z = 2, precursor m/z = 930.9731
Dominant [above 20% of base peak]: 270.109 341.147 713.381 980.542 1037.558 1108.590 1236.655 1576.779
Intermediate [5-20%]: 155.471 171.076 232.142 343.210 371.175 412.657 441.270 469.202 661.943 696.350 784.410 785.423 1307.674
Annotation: 343.210 [y3], 713.381 [y6], 784.410 [y7], 980.542 [y9], 1037.558 [y10], 1108.590 [y11], 1236.655 [y13], 1307.674 [y14], 1576.779 [y17], 696.350 [y6-NH3], 270.109 [internal PGD], 341.147 [internal PGDA], 371.175 [internal PLC(cam)], 469.202 [internal PGDAGA]
Peptide: VGQPGDAGAAGPVAPLC(cam)PGR(me)
Match confidence: 0.40
Observed mass: 1859.932 Da

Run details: Species: Rattus rattus. Sample conditions: material: limb bone; extract: acid-insoluble guanidine hydrochloride extract. The proteins underwent trypsin digestion. Measured on Q Exactive HF.